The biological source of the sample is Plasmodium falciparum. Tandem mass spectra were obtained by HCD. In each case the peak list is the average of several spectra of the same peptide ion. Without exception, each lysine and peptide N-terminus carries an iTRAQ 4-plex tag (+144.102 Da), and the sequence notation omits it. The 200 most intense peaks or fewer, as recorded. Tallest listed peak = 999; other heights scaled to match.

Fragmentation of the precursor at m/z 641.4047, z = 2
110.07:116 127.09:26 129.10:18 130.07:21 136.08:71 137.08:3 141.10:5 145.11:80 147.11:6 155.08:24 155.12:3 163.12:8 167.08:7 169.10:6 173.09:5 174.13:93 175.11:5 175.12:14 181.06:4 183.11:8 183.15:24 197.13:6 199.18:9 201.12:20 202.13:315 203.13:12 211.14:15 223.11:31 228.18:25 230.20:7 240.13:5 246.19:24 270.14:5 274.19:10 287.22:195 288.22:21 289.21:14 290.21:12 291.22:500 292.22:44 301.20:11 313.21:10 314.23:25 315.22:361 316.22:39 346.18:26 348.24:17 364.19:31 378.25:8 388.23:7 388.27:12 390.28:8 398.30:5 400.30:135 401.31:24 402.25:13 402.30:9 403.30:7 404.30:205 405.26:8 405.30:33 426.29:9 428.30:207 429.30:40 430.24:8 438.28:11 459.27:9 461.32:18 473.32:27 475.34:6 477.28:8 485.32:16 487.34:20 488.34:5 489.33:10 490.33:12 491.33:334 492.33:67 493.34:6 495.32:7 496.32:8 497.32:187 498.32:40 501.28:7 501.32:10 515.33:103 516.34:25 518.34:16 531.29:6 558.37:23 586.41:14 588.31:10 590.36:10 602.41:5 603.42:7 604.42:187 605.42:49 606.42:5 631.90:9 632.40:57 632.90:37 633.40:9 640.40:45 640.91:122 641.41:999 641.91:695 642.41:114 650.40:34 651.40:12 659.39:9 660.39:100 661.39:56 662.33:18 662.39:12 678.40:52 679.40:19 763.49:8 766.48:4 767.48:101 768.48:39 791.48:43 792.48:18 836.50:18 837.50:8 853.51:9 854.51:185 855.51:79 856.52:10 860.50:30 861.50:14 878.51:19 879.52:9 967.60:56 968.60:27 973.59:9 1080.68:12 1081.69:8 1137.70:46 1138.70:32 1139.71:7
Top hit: GLLSYLSLK (confidence 99%)
Modifications: only the fixed ones
Elemental formula: C55[13C]6H104N12[15N]2O15
Monoisotopic mass: 1280.7948 Da
Explained intensity: 85%
Stretches of unproven order: none
Interpreted peaks:
136.08 → immonium Y
137.08 → immonium Y M+1
145.11 → whole tag
174.13 → a1
183.11 → internal LS-H2O
201.12 → internal LS
202.13 → b1
203.13 → b1 M+1
274.19 → y1-NH3
287.22 → a2
288.22 → a2 M+1
291.22 → y1
292.22 → y1 M+1
315.22 → b2
316.22 → b2 M+1
346.18 → internal LSY-H2O
364.19 → internal LSY
400.30 → a3
401.31 → a3 M+1
404.30 → y2
405.30 → y2 M+1
428.30 → b3
429.30 → b3 M+1
473.32 → y3-H2O
487.34 → a4
488.34 → a4 M+1
491.33 → y3
492.33 → y3 M+1
493.34 → y3 M+2
497.32 → b4-H2O
498.32 → b4-H2O M+1
515.33 → b4
516.34 → b4 M+1
586.41 → y4-H2O
604.42 → y4
605.42 → y4 M+1
606.42 → y4 M+2
632.40 → prec-H2O²⁺
632.90 → prec-H2O²⁺ M+1
633.40 → prec-H2O²⁺ M+2
641.41 → prec²⁺
641.91 → prec²⁺ M+1
642.41 → prec²⁺ M+2
650.40 → a5
651.40 → a5 M+1
660.39 → b5-H2O
661.39 → b5-H2O M+1
662.39 → b5-H2O M+2
678.40 → b5
679.40 → b5 M+1
763.49 → a6
767.48 → y5
768.48 → y5 M+1
791.48 → b6
792.48 → b6 M+1
836.50 → y6-H2O
837.50 → y6-H2O M+1
854.51 → y6
855.51 → y6 M+1
856.52 → y6 M+2
860.50 → b7-H2O
861.50 → b7-H2O M+1
878.51 → b7
879.52 → b7 M+1
967.60 → y7
968.60 → y7 M+1
973.59 → b8-H2O
1080.68 → y8
1081.69 → y8 M+1